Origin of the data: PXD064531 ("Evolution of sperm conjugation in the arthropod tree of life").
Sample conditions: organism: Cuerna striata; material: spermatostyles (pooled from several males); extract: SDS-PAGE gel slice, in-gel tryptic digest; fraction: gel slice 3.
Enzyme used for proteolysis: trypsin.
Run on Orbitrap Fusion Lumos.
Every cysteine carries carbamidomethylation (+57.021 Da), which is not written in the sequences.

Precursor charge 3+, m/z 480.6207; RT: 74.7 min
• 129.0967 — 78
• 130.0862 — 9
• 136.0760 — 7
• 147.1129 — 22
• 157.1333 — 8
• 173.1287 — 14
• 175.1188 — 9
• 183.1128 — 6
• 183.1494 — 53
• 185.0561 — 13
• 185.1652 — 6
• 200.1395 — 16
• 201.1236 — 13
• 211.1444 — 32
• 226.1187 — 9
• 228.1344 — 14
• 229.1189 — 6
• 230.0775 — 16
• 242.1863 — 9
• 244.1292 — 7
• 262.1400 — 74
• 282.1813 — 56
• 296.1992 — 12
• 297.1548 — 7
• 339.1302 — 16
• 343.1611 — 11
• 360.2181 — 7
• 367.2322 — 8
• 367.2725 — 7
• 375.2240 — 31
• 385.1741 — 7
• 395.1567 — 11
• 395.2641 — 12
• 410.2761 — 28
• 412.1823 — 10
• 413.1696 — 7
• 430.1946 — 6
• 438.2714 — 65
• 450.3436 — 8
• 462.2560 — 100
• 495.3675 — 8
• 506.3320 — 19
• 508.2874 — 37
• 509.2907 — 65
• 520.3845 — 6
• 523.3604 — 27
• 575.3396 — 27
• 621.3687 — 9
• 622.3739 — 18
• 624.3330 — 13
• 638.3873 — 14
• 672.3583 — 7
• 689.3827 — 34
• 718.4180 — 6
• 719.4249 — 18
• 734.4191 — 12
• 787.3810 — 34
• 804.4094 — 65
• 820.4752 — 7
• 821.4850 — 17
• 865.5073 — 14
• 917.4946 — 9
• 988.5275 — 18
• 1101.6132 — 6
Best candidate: IKPLAIDNLSIDK
Conf.: confident
Formula: C65H114N16O20; Calculated mass: 1438.8395 Da; Matched intensity: 50%; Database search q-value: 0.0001; Neutral mass: 1438.840 Da; Order not fixed by the main ion series: I1-K2
Annotation: 147.11 is y1; 262.14 is y2; 375.22 is y3; 462.26 is y4; 575.34 is y5; 689.38 is y6; 804.41 is y7; 917.49 is y8; 988.53 is y9; 1101.61 is y10; 242.19 is b2; 523.36 is b5; 865.51 is b8; 130.09 is y1-NH3; 244.13 is y2-H2O; 672.36 is y6-NH3; 787.38 is y7-NH3; 506.33 is b5-NH3; 367.23 is b7-H2O++; 495.37 is a5; 282.18 is internal PLA; 343.16 is internal IDN; 395.26 is internal PLAI; 410.28 is internal KPLA; 430.19 is internal DNLS; 624.33 is internal PLAIDN